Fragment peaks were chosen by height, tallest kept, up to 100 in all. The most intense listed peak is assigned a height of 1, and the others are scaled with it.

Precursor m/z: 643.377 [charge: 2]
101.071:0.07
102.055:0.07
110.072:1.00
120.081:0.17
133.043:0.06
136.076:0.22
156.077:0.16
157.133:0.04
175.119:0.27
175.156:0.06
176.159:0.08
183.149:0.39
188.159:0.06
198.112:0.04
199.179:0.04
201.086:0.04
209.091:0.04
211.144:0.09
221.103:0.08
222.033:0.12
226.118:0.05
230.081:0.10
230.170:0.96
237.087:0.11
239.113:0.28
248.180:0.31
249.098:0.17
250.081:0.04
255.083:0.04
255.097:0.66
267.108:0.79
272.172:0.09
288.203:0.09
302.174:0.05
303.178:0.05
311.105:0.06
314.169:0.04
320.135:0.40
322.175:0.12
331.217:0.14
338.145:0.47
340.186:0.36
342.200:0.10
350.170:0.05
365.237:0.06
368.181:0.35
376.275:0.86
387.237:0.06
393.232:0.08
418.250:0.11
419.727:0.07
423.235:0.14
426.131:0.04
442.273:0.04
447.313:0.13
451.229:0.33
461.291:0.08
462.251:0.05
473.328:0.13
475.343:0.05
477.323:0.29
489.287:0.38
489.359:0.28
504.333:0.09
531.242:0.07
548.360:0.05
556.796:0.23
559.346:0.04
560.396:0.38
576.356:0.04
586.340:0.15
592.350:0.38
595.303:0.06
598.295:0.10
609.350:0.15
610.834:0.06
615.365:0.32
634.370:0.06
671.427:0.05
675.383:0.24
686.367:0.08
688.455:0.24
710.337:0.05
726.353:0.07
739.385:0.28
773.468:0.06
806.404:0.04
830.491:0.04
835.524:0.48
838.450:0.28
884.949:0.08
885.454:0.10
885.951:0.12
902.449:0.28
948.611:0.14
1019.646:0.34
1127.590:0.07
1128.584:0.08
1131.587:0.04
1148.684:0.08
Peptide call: HEAIFQALK[TMT6plex]
Estimated probability: 0.99
Close rivals: nothing close
Mods: a TMT 6/10/11-plex tag on K9 | Bonds covered: 8 of 8 | Measured neutral mass: 1284.739 Da | Residues whose order the peaks leave open: none
What each peak is: 101.071: Imm-Q, 102.055: Imm-E, 110.072: Imm-H, 120.081: Imm-F, 226.118: b4++, 230.170: cleaved tag, 239.113: a2, 249.098: b2-H2O, 267.108: b2, 314.169: EAI internal, 320.135: b3-H2O, 338.145: b3, 376.275: y1, 423.235: a4, 451.229: b4, 489.359: y2, 560.396: y3, 598.295: b5, 634.370: prec-H2O++, 671.427: y4-NH3, 688.455: y4, 726.353: b6, 835.524: y5, 948.611: y6, 1019.646: y7, 1148.684: y8

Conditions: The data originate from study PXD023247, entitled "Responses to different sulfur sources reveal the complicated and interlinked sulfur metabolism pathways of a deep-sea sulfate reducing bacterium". Sample origin: Oceanidesulfovibrio marinus. Recorded for this sample: run type: fraction series; strain: CS1; material: cells. Digest: trypsin. Note that the data were acquired on Q Exactive Plus with HCD fragmentation.